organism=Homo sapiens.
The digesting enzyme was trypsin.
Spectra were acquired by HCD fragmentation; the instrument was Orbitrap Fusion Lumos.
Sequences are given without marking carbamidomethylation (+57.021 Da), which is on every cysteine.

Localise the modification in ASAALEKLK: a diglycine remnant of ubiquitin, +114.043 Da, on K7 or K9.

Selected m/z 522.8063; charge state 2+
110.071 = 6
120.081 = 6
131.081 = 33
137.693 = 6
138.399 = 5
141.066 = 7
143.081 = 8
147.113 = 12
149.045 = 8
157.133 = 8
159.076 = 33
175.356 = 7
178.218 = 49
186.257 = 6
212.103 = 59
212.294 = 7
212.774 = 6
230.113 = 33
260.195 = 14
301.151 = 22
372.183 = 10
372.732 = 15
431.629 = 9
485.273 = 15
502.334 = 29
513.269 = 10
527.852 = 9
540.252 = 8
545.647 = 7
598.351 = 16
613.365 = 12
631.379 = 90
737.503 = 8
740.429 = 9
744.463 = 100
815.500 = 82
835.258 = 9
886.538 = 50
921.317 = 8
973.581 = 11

K7 accounts for y1 at 147.113 and y2 at 260.195, which K9 cannot do. The answer is K7, corresponding to ASAALEK(+114.04)LK.

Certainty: fairly high, 95%
Fragment matches:
mz,ion
147.113,y1
260.195,y2
502.334,y3
631.379,y4
744.463,y5
372.732,y5++
815.500,y6
886.538,y7
973.581,y8
159.076,b2
230.113,b3
301.151,b4
613.365,y4-H2O
141.066,b2-H2O
212.103,b3-H2O
131.081,a2
143.081,internal AA
485.273,internal LEK(+114.04)
598.351,internal LEK(+114.04)L